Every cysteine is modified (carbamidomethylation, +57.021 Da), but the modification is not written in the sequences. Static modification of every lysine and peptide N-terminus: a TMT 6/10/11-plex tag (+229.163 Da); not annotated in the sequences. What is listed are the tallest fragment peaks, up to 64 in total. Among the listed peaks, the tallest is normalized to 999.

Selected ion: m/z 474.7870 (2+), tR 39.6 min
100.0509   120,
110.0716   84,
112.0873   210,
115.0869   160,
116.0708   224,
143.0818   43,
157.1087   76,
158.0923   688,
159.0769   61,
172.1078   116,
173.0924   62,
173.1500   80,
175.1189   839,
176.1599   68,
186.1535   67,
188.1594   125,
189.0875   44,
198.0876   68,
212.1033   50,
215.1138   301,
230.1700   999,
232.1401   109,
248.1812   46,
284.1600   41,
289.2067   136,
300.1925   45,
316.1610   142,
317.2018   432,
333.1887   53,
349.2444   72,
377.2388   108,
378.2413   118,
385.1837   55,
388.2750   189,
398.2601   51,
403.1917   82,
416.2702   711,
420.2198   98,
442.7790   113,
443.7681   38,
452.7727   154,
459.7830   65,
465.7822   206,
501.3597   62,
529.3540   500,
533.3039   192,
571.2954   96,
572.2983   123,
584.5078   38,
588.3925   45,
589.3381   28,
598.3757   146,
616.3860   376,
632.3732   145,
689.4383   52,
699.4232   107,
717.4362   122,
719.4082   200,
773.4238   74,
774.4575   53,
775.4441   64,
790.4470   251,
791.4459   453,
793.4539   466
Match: SVLSTGR
Certainty: 99%
Not ruled out: none in contention
Formula: C37[13C]4H74N11[15N]O13; Calculated monoisotopic mass: 947.5603 Da; Precursor mass error: -0.9 ppm; Cleavages seen: 6 of 6; Protein: Nonsense-mediated mRNA decay factor SMG7 (Smg7, Q5RJH6); Protein positions: 524-530
Fragment annotation: imm. R-NH3 at 112.09, y1-H2O at 157.11, y1-NH3 at 158.09, TG internal at 159.08, y1 at 175.12, ST internal at 189.09, y2-NH3 at 215.11, intact tag at 230.17, y2 at 232.14, a1 at 289.21, VLS internal at 300.19, y3-NH3 at 316.16, b1 at 317.20, y3 at 333.19, a2 at 388.28, b2-H2O at 398.26, y4-NH3 at 403.19, b2 at 416.27, y4 at 420.22, p-H2O++ at 465.78, a3 at 501.36, b3 at 529.35, y5 at 533.30, a4 at 588.39, b4-H2O at 598.38, b4 at 616.39, y6 at 632.37, a5 at 689.44, b5-H2O at 699.42, b5 at 717.44, b6 at 774.46

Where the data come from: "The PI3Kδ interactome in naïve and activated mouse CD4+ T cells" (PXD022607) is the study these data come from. Sample from Mus musculus. The protein sample was treated with trypsin for digestion. The peptide ions were fragmented by HCD; the mass spectrometer was Q Exactive Plus.